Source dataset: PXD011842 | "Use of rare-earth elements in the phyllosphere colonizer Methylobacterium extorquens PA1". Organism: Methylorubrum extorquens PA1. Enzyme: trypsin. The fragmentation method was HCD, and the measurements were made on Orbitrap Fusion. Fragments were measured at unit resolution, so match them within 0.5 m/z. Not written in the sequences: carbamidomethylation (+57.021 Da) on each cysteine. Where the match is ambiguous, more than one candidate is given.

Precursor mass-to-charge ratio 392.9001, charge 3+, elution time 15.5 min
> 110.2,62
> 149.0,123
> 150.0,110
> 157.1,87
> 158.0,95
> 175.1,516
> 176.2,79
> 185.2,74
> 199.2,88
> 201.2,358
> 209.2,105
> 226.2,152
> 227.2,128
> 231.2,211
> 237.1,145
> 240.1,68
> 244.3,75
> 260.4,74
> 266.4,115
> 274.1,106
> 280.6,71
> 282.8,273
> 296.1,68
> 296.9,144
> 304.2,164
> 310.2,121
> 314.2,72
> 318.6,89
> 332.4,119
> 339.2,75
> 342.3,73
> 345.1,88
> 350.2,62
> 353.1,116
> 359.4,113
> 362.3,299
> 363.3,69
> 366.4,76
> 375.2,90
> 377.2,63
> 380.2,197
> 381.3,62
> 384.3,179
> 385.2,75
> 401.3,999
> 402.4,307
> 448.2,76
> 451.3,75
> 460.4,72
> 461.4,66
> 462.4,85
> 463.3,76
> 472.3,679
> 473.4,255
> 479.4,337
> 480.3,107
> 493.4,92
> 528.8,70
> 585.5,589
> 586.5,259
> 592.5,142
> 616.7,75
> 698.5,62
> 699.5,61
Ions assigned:
  175.1 y1 +R
  304.2 y2 +E
  401.3 y3 +P
  201.2 y3^2+
  472.3 y4 +A
  585.5 y5 +L
  698.5 y6 +L
  380.2 b3 +NKH
  479.4 b4 +V
  592.5 b5 +L
  296.9 b5^2+
  384.3 y3-NH3
  362.3 b3-H2O
  451.3 a4
  110.2 imm(H)
  363.3 b3-H2O isotope
  381.3 b3 isotope
  402.4 y3 isotope
  473.4 y4 isotope
  480.3 b4 isotope
  586.5 y5 isotope
Leading candidate: NKHVLLAPER (99%)
Modified residues: none
Monoisotopic mass: 1175.6775 Da
Precursor error: +0.8 ppm
Backbone bonds with an ion: 7 of 9
Measured neutral mass: 1175.678 Da